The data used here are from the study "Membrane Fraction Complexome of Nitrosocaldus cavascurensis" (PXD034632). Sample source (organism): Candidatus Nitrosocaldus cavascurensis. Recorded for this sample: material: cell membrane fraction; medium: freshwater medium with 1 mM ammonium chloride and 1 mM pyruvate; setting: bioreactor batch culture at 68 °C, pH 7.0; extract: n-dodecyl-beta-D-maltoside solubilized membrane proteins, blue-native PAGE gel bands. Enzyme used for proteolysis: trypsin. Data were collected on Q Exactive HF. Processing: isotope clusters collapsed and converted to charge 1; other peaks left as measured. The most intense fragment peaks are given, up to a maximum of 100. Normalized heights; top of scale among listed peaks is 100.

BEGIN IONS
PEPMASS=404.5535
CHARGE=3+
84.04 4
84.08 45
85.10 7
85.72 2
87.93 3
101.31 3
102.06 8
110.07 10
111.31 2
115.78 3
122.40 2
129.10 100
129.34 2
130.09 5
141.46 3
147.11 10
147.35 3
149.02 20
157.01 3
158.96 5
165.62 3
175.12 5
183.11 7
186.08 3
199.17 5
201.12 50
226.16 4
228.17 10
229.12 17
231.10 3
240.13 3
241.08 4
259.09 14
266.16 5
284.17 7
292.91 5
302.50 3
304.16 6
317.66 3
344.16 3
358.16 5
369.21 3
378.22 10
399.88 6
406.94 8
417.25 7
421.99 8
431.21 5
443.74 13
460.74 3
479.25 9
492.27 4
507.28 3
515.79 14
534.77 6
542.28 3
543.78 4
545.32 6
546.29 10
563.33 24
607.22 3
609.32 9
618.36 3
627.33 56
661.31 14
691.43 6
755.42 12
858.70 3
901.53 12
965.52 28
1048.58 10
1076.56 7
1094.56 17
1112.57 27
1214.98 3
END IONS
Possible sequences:
1. VEEVKPVM[Oxidation]HK - 99%
Modified residues: oxidation on M8 | Calculated monoisotopic mass: 1210.6380 Da | Mass error: +0.6 ppm | Intensity explained: 61% | Backbone bonds with an ion: 8 of 9 | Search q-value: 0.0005 | Taxon: Candidatus Nitrosocaldus | Observed mass: 1210.639 Da | Residues the ladder does not order: P6-V7
Fragment matches:
| m/z | ion |
|---|---|
| 84.04 | imm. E-H2O |
| 84.08 | imm. K-NH3 |
| 102.06 | imm. E |
| 110.07 | imm. H |
| 129.10 | y1-H2O |
| 130.09 | y1-NH3 |
| 147.11 | y1 |
| 201.12 | a2 |
| 229.12 | b2 |
| 266.16 | y2-H2O |
| 284.17 | y2 |
| 344.16 | internal-PVM[Oxidation] |
| 358.16 | b3 |
| 378.22 | y6(2+) |
| 431.21 | y3 |
| 492.27 | y8(2+) |
| 563.33 | y5-CH4SO |
| 627.33 | y5 |
| 691.43 | y6-CH4SO |
| 755.42 | y6 |
| 965.52 | y8-H2O |
| 1048.58 | y9-CH4SO |
| 1094.56 | y9-H2O |
| 1112.57 | y9 |